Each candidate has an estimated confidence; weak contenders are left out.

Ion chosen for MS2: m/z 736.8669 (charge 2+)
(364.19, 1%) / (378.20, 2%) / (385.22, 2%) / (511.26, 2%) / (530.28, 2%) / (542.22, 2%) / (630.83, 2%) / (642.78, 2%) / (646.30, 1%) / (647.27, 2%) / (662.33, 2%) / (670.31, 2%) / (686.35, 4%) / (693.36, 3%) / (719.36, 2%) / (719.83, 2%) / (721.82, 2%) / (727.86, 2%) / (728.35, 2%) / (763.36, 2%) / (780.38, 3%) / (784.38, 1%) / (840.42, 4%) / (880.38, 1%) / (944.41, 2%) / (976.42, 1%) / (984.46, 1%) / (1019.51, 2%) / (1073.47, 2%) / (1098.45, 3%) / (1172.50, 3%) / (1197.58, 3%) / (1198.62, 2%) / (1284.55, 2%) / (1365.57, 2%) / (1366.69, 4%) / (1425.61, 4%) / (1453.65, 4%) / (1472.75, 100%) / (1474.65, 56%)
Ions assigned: {"780.38": "y7", "364.19": "b3", "693.36": "b5", "840.42": "b6", "984.46": "b8", "763.36": "y7-17", "727.86": "parent-18^2+", "728.35": "parent-17^2+"}
Assignment: LYSDK(hib)FGSENVK
Match confidence: 20%
Next best: LYSDKFGSENVK(hib) (confidence 15%); anything else (confidence 65%)
The doubt is over which residue is modified.

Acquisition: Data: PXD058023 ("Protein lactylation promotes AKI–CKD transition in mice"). Organism: Mus musculus. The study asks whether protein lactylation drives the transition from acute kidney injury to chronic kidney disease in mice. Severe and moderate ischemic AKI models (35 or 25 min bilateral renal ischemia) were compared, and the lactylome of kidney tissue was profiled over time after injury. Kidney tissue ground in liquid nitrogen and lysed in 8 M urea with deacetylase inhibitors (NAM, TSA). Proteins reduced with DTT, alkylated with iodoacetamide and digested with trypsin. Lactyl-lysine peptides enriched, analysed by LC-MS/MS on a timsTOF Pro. Conditions of this sample: material: kidney. Proteins were digested with trypsin. The data come from timsTOF Pro. The software merged each recognised isotope cluster into one peak at charge 1.